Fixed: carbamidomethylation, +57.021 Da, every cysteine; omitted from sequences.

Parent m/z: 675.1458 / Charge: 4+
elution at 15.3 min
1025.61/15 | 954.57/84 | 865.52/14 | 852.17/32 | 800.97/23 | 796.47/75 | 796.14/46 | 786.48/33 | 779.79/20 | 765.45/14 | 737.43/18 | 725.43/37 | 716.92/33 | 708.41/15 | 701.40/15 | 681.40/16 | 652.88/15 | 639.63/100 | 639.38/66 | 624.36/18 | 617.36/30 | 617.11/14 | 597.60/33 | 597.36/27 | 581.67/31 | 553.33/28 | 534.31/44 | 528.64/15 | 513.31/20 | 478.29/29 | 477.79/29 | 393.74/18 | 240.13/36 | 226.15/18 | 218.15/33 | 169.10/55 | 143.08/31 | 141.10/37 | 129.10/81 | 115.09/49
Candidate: AAPAPKAQKGQKAPAQKAPAPKASGKKA via the M+1 peak 90%
Mods: none
Formula: C119H206N38O33
Theoretical neutral mass: 2695.5610 Da
Bond coverage: 9 of 27
Protein's organism: Homo sapiens
Measured neutral mass: 2696.554 Da (M+1 peak)
Stretches of unproven order: P5-A13, P14-A15, Q16-K17, P19-A20, P21-K26, K27-A28
Fragment matches:
115.09  a2
141.10  internal AP-CO
143.08  b2
169.10  internal AP
218.15  y2
226.15  internal PK
240.13  b3
393.74  y8²⁺
477.79  y10²⁺
478.29  y10²⁺ M+1
513.31  y11²⁺
581.67  b18³⁺
624.36  b13²⁺
639.38  y26⁴⁺
639.63  y26⁴⁺ M+1
708.41  b15²⁺
716.92  y15-NH3²⁺
725.43  y15²⁺
786.48  y8
796.14  y24³⁺
796.47  y24³⁺ M+1
852.17  y26³⁺
954.57  y10
1025.61  y11

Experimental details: The sample derives from Homo sapiens. Sample details: material: cell lysate; method: SILAC, Q Exactive; silac pair: MCF-10A vs MCF-7. Fragmentation used: HCD.